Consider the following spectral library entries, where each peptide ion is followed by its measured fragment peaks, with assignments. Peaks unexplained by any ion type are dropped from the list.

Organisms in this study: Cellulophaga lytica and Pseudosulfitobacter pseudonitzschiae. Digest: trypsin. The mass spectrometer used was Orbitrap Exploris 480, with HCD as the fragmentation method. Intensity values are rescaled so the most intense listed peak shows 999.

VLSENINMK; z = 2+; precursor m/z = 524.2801
102.055 55 Imm-E
129.102 214 y_1-18
130.086 30 y_1-17
147.113 65 y_1
173.128 48 internal LS-28
185.165 635 a_2
199.072 26 internal SE-18
201.123 53 internal LS
213.160 193 b_2
217.081 22 internal SE
278.153 29 y_2
300.192 22 b_3
331.124 54 internal SEN
375.169 35 y_3-17
392.197 139 y_3
444.211 37 internal LSEN
465.737 38 y_8-18(2+)
474.746 20 y_8(2+)
505.280 45 y_4
619.325 121 y_5
748.369 81 y_6
817.393 28 y_7-18
835.399 999 y_7
930.471 24 y_8-18
948.483 162 y_8
Estimated probability: 99%

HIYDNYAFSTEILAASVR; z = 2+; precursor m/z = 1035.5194
110.071 413 Imm-H
136.076 223 Imm-Y
175.120 127 y_1
223.155 999 a_2
251.150 888 b_2
396.202 234 b_3-18
414.215 117 b_3
501.249 122 a_4
503.296 92 y_5
529.242 194 b_4
616.380 101 y_6
643.281 109 b_5
729.466 88 y_7
778.352 65 a_6
806.354 162 b_6
877.400 116 b_7
959.552 77 y_9
960.551 88 y_9 iso1
1024.471 109 b_8
1025.482 118 b_8 iso1
1027.016 147 prec-17(2+)
1046.589 255 y_10
1193.657 206 y_11
1264.677 247 y_12
1427.748 92 y_13
1541.791 85 y_14
1819.912 108 y_16
Estimated probability: 99%